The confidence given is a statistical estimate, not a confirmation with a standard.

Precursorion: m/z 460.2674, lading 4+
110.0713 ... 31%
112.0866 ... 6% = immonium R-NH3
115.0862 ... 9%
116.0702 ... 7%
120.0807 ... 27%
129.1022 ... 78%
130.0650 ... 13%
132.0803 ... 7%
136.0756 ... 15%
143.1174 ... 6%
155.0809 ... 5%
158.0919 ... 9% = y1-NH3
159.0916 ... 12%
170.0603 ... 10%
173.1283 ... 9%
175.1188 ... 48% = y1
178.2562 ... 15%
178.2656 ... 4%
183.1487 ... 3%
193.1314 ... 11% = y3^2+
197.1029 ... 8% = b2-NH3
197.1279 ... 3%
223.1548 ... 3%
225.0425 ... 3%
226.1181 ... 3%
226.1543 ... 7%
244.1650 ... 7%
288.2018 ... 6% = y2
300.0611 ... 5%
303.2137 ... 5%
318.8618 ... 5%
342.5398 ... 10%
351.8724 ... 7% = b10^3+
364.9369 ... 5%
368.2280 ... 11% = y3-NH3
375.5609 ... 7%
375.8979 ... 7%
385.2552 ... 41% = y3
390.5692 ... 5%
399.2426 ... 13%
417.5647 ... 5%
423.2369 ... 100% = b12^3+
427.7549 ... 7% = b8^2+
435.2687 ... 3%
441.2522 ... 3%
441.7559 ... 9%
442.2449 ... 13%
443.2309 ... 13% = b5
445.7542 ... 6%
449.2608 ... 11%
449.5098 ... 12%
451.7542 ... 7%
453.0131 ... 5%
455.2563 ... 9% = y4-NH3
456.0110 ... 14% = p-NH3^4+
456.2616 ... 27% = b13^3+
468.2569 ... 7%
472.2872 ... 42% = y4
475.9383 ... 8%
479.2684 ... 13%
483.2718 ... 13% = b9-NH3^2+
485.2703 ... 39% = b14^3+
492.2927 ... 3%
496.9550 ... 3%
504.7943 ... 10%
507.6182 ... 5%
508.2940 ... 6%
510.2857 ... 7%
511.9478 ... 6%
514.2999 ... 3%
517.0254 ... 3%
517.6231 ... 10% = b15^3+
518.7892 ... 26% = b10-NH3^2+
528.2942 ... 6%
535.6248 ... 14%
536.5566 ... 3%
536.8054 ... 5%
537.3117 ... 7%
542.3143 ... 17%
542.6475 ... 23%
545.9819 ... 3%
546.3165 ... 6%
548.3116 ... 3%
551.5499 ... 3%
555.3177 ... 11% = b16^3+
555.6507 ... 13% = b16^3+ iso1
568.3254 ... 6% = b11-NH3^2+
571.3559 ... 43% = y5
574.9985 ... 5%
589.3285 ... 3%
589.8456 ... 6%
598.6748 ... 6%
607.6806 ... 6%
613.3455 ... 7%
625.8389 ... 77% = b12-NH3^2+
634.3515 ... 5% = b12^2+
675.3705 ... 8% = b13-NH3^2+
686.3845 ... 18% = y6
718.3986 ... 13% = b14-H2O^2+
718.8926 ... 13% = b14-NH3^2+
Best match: GRAGTVRRQAVDVSPLR
Chance of being right: 99%
Next best: none
Modified residues: none
Bonds covered: 9 of 16
Protein match: Small ribosomal subunit protein uS7 (RPS5, P46782)
Taxon: Homo sapiens
Order not shown by the fragments: G1-T5, V6-R8, Q9-A10

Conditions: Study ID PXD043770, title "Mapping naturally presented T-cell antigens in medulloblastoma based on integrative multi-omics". Sample source (organism): Homo sapiens. No protease step here; the peptides were measured undigested. MS instrument: Orbitrap Fusion Lumos | fragmentation: HCD.